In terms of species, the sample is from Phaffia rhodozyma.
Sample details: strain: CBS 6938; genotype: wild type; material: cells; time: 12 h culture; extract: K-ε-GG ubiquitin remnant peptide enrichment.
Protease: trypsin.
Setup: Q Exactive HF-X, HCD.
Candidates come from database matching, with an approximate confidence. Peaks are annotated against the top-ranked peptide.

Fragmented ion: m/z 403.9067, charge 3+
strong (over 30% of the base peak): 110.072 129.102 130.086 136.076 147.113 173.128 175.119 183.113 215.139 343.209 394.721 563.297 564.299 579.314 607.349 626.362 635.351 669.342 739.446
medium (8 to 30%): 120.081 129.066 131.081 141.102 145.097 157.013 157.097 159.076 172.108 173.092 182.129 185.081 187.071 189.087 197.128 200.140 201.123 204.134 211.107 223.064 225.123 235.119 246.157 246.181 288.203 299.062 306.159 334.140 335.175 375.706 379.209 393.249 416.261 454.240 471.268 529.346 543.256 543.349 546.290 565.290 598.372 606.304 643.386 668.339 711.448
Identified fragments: 175.119 is y1 | 246.157 is y2 | 343.209 is y3 | 172.108 is y3^2 | 471.268 is y4 | 215.139 is b2 | 626.362 is b6 | 739.446 is b7 | 454.240 is y4-17 | 197.128 is b2-18 | 598.372 is a6 | 711.448 is a7
Candidate sequences:
1. TLRPSALQPAR: 0.99
Theoretical neutral mass: 1208.6990 Da
Cleavages seen: 6 of 10
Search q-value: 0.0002
Protein: DNA primase (A0A0F7SXH1)
Residues: 92-102
Protein's organism: Phaffia rhodozyma